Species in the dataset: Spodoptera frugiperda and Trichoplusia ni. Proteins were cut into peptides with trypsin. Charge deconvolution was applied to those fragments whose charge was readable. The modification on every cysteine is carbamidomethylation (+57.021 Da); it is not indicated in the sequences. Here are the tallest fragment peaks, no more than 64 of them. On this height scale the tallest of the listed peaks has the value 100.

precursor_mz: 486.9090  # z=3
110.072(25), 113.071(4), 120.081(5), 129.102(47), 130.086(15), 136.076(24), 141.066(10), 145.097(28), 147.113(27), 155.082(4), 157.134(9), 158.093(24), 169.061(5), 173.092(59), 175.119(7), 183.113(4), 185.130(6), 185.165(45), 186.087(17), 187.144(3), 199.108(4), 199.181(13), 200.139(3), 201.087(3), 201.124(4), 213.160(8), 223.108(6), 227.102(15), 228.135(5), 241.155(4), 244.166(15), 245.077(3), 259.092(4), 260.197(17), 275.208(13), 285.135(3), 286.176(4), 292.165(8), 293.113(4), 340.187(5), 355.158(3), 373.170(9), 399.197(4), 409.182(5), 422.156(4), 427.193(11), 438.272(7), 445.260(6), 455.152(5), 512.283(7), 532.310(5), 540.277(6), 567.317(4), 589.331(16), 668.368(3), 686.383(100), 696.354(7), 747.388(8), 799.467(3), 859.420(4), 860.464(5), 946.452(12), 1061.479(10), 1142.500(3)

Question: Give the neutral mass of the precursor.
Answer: Taking the proton mass 1.00728 off the m/z and then multiplying by 3 gives 1457.705 Da.

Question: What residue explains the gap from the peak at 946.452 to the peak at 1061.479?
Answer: The residue matching the gap of 115.027 is aspartate (D), residue mass 115.027.

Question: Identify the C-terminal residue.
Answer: K (lysine).

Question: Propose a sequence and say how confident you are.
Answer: VINADSYEEYKK
How sure: 99%

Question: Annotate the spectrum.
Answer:
mz,ion
129.102,y1-H2O
130.086,y1-NH3
136.076,imm. Y
147.113,y1
185.165,a2
213.160,b2
275.208,y2
422.156,YEE internal
438.272,y3
567.317,y4
696.354,y5
859.420,y6
946.452,y7
1061.479,y8